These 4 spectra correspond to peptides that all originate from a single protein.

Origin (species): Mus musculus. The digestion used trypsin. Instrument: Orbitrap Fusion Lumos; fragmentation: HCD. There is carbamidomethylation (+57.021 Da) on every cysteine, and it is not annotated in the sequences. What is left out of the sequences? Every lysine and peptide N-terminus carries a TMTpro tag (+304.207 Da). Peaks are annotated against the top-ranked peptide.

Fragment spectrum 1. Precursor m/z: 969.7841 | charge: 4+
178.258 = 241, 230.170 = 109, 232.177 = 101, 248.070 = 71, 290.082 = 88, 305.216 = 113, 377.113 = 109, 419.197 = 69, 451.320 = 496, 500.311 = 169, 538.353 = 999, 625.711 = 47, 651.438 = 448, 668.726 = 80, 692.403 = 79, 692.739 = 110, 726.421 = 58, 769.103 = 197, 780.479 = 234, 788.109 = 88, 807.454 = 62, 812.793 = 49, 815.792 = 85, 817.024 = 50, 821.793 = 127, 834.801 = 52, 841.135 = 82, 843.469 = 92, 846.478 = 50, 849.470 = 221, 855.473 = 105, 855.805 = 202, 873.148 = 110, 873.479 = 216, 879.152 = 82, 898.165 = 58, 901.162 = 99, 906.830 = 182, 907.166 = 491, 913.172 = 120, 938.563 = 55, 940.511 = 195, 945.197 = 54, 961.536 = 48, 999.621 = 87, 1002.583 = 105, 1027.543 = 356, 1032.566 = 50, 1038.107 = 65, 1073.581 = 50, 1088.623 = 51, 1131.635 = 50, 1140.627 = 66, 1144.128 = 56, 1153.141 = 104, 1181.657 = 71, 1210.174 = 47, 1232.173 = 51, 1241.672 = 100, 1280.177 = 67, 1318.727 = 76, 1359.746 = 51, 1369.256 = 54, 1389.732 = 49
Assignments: y1 451.320, y2 538.353, y3 651.438, y4 780.479, y5 940.511, y6 1027.543, y7 1140.627, y8 1241.672, b3 999.621, b3 2+ 500.311, b8 3+ 625.711, b9 2+ 1002.583, b9 3+ 668.726, b10 2+ 1038.107, b10 3+ 692.403, b11 2+ 1088.623, b12 2+ 1153.141, b12 3+ 769.103, b13 2+ 1181.657, b13 3+ 788.109, b14 2+ 1232.173, b14 3+ 821.793, b15 3+ 855.473, b16 3+ 879.152, b17-H2O 2+ 1359.746, SC internal 248.070, CE internal 290.082, SCE internal 377.113, tag ion 305.216, b10 3+ isotope 692.739, b15 3+ isotope 855.805
Suggested sequence: FKDSLKNEEATEGTTATLSCELSK (prob. 0.99)

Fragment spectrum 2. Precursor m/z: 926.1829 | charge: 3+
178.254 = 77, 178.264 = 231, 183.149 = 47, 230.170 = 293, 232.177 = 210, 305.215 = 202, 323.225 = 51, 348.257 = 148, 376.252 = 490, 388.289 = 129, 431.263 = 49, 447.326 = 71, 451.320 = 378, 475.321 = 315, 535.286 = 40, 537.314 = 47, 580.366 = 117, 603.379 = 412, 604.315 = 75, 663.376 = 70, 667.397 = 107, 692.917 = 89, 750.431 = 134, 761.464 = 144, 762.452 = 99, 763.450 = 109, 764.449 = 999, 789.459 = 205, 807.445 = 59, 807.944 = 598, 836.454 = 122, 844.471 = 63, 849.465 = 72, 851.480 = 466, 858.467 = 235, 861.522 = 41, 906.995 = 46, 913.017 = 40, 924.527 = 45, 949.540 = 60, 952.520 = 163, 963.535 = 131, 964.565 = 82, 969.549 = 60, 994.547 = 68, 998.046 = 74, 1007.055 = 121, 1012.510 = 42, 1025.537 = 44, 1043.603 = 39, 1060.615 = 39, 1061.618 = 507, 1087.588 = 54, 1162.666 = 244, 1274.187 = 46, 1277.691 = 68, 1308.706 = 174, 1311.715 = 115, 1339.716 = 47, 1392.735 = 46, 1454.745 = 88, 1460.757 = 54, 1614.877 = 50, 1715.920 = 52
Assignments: y1 451.320, y2 580.366, y3 667.397, y4 764.449, y5 851.480, y6 964.565, y7 1061.618, y8 1162.666, y9 1277.691, y11 2+ 913.017, y12 2+ 994.547, y13 2+ 1087.588, b1 376.252, b2 475.321, b3 603.379, b4 789.459, b5 952.520, b6 2+ 692.917, b7 2+ 750.431, b8 1614.877, b8 2+ 807.944, b9 1715.920, b9 2+ 858.467, b10 2+ 906.995, b11 2+ 963.535, b12 2+ 1007.055, y7-H2O 1043.603, b9-H2O 2+ 849.465, b12-H2O 2+ 998.046, a1 348.257, a2 447.326, a4 761.464, a5 924.527, tag ion 305.215
Suggested sequence: AVQWYKDDTPLSPSEK (prob. 0.99)

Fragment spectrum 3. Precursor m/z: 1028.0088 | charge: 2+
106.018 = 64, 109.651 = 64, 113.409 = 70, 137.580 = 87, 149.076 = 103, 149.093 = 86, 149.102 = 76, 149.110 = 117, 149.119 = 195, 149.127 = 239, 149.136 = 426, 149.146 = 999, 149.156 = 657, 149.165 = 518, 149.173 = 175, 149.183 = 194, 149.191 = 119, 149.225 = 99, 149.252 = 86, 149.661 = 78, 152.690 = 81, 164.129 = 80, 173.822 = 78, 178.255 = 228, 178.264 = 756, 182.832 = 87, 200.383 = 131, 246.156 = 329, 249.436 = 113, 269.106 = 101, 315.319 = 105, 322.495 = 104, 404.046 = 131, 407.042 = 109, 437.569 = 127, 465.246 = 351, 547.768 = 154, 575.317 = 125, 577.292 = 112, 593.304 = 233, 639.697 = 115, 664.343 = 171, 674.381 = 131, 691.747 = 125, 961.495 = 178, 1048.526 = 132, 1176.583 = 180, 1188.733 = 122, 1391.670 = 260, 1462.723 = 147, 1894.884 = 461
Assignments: y2 246.156, y5 575.317, y6 674.381, y9 961.495, y10 1048.526, y11 1176.583, y14 1391.670, y15 1462.723, b1 465.246, b2 593.304, b3 664.343
Suggested sequence: CQAGSAQSSAEVTVEAR (prob. 0.99)

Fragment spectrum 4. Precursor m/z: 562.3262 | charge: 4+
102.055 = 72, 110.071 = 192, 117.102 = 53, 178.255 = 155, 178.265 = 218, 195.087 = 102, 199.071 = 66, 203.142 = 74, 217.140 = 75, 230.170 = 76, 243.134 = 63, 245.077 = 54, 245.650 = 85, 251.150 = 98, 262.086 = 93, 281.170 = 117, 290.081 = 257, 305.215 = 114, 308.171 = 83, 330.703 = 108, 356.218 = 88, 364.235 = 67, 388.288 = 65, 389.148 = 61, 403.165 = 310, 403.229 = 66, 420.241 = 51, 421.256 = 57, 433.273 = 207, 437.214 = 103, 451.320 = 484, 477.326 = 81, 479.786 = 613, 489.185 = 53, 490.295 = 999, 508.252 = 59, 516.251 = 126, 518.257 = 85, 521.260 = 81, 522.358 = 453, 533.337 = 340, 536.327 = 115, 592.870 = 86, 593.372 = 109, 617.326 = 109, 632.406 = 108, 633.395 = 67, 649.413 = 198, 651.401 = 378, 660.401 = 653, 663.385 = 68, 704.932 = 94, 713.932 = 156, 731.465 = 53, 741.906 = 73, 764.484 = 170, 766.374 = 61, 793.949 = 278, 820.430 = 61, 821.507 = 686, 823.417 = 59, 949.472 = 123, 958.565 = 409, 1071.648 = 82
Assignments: y1 451.320, y2 522.358, y3 651.401, y4 764.484, y5 821.507, y6 958.565, y6 2+ 479.786, y7 1071.648, y7 2+ 536.327, y8 2+ 592.870, y9 2+ 649.413, y10 2+ 713.932, y11 2+ 793.949, b1 433.273, b2 490.295, b4 660.401, b5 820.430, b6 949.472, b11 2+ 741.906, y3-H2O 633.395, y10-H2O 2+ 704.932, a3 533.337, a4 632.406, HG internal 195.087, EL internal 243.134, IH internal 251.150, CE-CO internal 262.086, CE internal 290.081, IHG internal 308.171, ELL internal 356.218, LIH internal 364.235, VCE internal 389.148, CEL internal 403.165, LIHG internal 421.256, HGLE internal 437.214, CELL internal 516.251, Imm-E 102.055, Imm-H 110.071, tag ion 305.215, y8 2+ isotope 593.372
Suggested sequence: QGAVCELLIHGLEAK (prob. 0.99)

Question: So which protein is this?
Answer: Obscurin (Obscn, A2AAJ9).